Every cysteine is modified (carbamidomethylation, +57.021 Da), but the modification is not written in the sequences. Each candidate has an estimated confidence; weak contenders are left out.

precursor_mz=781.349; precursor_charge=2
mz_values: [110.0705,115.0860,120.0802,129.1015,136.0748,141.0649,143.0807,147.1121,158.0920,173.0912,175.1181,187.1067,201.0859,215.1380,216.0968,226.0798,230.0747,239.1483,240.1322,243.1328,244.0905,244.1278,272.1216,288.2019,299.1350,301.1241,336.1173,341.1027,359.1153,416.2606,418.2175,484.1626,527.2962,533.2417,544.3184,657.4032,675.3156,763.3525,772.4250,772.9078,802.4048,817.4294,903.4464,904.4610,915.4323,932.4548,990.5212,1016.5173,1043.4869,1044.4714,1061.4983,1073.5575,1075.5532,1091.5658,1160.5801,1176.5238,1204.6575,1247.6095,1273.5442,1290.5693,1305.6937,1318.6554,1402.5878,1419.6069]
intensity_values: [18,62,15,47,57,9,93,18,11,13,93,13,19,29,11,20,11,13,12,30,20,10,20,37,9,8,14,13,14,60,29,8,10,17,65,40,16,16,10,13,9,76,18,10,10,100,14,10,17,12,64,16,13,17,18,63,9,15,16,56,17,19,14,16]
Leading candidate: AAENDEDCLQQIR
Confidence in the match: 0.99
Monoisotopic mass: 1560.6838 Da; Intensity explained: 64%; Observed mass: 1560.683 Da; Stretches of unproven order: none
Fragment assignments: [(115.0860, "a2"), (143.0807, "b2"), (158.0920, "y1-NH3"), (173.0912, "int AE-CO"), (175.1181, "y1"), (201.0859, "int AE"), (216.0968, "int EN-CO"), (226.0798, "int EN-H2O"), (230.0747, "int ND"), (244.0905, "int EN"), (244.1278, "a3"), (272.1216, "b3"), (288.2019, "y2"), (359.1153, "int END"), (416.2606, "y3"), (484.1626, "b5-NH3"), (527.2962, "y4-NH3"), (544.3184, "y4"), (657.4032, "y5"), (817.4294, "y6"), (915.4323, "y7-NH3"), (932.4548, "y7"), (1043.4869, "y8-H2O"), (1044.4714, "y8-NH3"), (1061.4983, "y8"), (1176.5238, "y9"), (1273.5442, "y10-NH3"), (1290.5693, "y10"), (1402.5878, "y11-NH3"), (1419.6069, "y11")]

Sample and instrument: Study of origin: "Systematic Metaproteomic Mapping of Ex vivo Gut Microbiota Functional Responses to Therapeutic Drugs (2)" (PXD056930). Ex vivo fecal microbiota cultured with drugs; proteins trypsin-digested; label-free nanoLC-MS/MS on C18 tip column, 1 h gradient, Orbitrap Exploris 480, DDA top-15 HCD. Cleaved with trypsin. Precursors were fragmented using HCD; instrument: Orbitrap Exploris 480.